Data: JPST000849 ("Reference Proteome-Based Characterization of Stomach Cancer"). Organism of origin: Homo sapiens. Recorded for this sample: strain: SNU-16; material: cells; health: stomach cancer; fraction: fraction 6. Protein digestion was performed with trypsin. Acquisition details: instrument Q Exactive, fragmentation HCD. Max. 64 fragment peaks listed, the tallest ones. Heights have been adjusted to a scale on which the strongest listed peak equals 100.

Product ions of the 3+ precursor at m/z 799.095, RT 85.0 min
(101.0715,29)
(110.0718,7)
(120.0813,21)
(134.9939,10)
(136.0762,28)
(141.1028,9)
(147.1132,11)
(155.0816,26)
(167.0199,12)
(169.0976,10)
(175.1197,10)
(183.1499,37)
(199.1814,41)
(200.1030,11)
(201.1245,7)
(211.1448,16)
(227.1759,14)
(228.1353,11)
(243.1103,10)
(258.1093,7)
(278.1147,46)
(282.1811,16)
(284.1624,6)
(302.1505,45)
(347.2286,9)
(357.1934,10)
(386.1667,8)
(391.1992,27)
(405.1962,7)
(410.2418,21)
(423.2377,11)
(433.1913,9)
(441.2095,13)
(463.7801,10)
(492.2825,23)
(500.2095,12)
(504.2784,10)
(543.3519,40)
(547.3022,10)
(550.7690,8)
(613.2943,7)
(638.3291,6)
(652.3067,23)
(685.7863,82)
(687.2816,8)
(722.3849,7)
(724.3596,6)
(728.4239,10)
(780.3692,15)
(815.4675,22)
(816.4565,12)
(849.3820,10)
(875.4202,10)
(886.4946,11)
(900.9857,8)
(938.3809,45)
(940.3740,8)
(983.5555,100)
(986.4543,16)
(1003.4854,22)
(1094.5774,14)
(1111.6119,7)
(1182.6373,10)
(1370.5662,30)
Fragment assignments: y1 (147.1132), y3 (347.2286), y5 (543.3519), y7 (728.4239), y8 (815.4675), y9 (886.4946), y10 (983.5555), y10++ (492.2825), y11 (1111.6119), y12 (1182.6373), b2 (278.1147), b3 (391.1992), b4 (504.2784), b7 (875.4202), b8 (1003.4854), y11-NH3 (1094.5774), y11-H2O++ (547.3022), y16-H2O++ (816.4565), b8-NH3 (986.4543), internal-PLA (282.1811), internal-PVS (284.1624), internal-QEQ (386.1667), internal-QPLA (410.2418), internal-PASGQ (441.2095), internal-NQEQ (500.2095), Q immonium (101.0715), Y immonium (136.0762)
Candidates: {"YNILNQEQPLAQPASGQPVSLK": "confident"}
Modified residues: none
Formula: C106H171N29O34
Calculated monoisotopic mass: 2394.2543 Da
Protein: Cell surface A33 antigen (GPA33, Q99795)
Residues: 178-199
Species: Homo sapiens
Precursor neutral mass: 2394.263 Da